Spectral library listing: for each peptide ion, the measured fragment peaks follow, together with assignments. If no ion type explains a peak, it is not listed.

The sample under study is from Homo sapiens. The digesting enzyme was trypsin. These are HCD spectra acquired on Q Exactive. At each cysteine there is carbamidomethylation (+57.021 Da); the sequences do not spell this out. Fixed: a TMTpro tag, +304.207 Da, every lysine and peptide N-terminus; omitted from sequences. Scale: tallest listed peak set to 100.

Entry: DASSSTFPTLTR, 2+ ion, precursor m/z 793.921
112.087 15 immonium R-NH3
120.081 72 immonium F
158.092 23 y1-NH3
175.119 93 y1
259.140 14 y2-NH3
305.214 61 whole tag
420.241 73 b1
548.788 22 y10++
570.325 27 y5-NH3
578.309 18 b3
587.352 26 y5
835.408 14 b6-H2O
853.424 21 b6
1000.489 14 b7
1167.601 100 y11
Certainty: confident

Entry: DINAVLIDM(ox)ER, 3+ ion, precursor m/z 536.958
102.055 3 immonium E
112.087 3 immonium R-NH3
143.118 5 int AV-CO
158.092 9 y1-NH3
171.113 3 int AV
175.119 30 y1
199.180 13 int LI-CO
227.175 3 int LI
228.134 3 int IN
229.118 3 int ID
286.151 4 y2-H2O
287.135 4 y2-NH3
304.161 7 y2
305.214 6 whole tag
342.202 3 int LID
387.198 40 y3-CH4SO
420.241 85 b1
451.197 9 y3
502.225 30 y4-CH4SO
505.330 12 a2
533.325 48 b2
566.224 19 y4
615.309 42 y5-CH4SO
619.373 9 a3
647.368 100 b3
679.307 18 y5
690.410 19 a4
718.405 69 b4
728.393 62 y6-CH4SO
792.391 14 y6
817.473 12 b5
827.461 9 y7-CH4SO
898.501 3 y8-CH4SO
Certainty: confident

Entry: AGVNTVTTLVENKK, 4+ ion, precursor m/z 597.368
173.129 8 int TV-CO
183.113 6 int TV-H2O
185.092 20 int TT-H2O
198.087 28 int NT-H2O
201.124 9 int TV
203.103 6 int TT
216.098 6 int NT
305.214 22 whole tag
376.252 21 b1
433.273 72 b2
442.315 11 y2++
451.320 40 y1
499.336 29 y3++
504.347 23 a3
532.342 100 b3
563.858 37 y4++
613.392 41 y5++
618.390 6 a4
646.384 98 b4
669.934 16 y6++
719.437 11 a5
720.457 13 y7++
729.422 50 b5-H2O
747.432 73 b5
770.982 17 y8++
818.505 5 a6
846.500 15 b6
1030.583 8 b8-H2O
Certainty: confident

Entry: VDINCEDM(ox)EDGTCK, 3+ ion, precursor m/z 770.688
102.055 9 immonium E
249.090 3 int M(ox)E-CO
259.074 3 int M(ox)E-H2O
262.085 3 int TC
263.069 10 int DM(ox)
275.081 5 int NC
277.085 6 int M(ox)E
290.080 5 int CE
305.214 19 whole tag
306.179 7 y2++
374.101 10 int EDM(ox)-H2O
376.209 3 y4-H2O++
376.288 13 a1
387.096 5 int CED-H2O
392.112 9 int EDM(ox)
404.283 34 b1
405.107 12 int CED
451.320 49 y1
507.139 2 int DM(ox)ED
519.152 3 int NCED
519.309 100 b2
604.398 8 a3
611.350 48 y2
632.393 54 b3
712.398 13 y3
718.442 6 a4
746.436 48 b4
751.408 7 y4-H2O
866.434 4 y5-H2O
878.473 8 a5
884.446 14 y5
906.466 11 b5
995.480 5 y6-H2O
1007.513 4 a6
1013.488 4 y6
1035.508 10 b6
1133.505 4 b7-NH3
1150.536 14 b7
Certainty: confident